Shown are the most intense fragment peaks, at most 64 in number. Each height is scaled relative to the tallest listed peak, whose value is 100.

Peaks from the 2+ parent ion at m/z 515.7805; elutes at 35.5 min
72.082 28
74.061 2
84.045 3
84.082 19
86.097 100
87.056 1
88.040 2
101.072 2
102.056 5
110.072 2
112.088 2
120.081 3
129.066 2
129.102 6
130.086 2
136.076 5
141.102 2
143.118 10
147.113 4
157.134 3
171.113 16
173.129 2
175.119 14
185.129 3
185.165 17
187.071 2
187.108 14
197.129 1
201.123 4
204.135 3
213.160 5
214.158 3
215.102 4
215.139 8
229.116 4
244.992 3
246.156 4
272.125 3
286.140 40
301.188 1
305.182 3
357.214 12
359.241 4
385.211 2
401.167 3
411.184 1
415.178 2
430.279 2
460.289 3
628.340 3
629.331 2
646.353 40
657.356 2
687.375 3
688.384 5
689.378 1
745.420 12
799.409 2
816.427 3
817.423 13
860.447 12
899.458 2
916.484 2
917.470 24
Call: LGDVEGTLAR
Conf.: 0.99
Other candidates: nothing close
Chemical formula: C43H75N13O16
Monoisotopic mass: 1029.5455 Da
Intensity explained: 75%
Backbone bonds with an ion: 8 of 9
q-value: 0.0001
Protein match: Aminotransferase, class V (Pden_1395, A1B1V2)
Taxon: Paracoccus denitrificans
Precursor neutral mass: 1029.546 Da
Annotation:
175.119: y(1)
246.156: y(2)
359.241: y(3)
460.289: y(4)
646.353: y(6)
745.420: y(7)
860.447: y(8)
917.470: y(9)
171.113: b(2)
286.140: b(3)
385.211: b(4)
628.340: y(6)-18
629.331: y(6)-17
899.458: y(9)-18
143.118: a(2)
357.214: a(4)
157.134: int(LA-28)
185.129: int(LA)
187.071: int(EG)
187.108: int(DV-28)
197.129: int(TL-18)
215.102: int(DV)
215.139: int(TL)
272.125: int(GDV)
401.167: int(GDVE)
72.082: immonium V
74.061: immonium T
84.045: immonium E-18
86.097: immonium L/I
88.040: immonium D
102.056: immonium E
112.088: immonium R-17

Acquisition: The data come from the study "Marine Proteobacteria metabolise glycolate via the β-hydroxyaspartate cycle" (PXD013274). Sample origin: Paracoccus denitrificans PD1222. Sample details: strain: PD1222; material: cells; time: mid-exponential phase; extract: SDS lysate, tryptic peptides (SP3). Protease used: trypsin. The mass spectrometer was Q Exactive.